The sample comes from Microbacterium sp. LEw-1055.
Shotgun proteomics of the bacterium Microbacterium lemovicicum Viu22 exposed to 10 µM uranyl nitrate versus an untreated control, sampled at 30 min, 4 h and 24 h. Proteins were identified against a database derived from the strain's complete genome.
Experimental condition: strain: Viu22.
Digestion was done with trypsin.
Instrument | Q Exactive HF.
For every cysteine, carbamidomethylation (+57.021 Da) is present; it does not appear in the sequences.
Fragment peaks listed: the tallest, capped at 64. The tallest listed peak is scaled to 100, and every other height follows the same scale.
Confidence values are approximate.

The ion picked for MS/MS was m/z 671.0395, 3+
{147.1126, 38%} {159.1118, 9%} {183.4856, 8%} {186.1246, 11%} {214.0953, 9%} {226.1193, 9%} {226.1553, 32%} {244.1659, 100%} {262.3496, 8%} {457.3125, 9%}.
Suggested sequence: KGSVISVGQKEHEQIFPK - 0.60
Precursor neutral mass: 2010.097 Da
Assignments: y2 = 244.17; y1 = 147.11; y2-H2O = 226.16; b2 = 186.12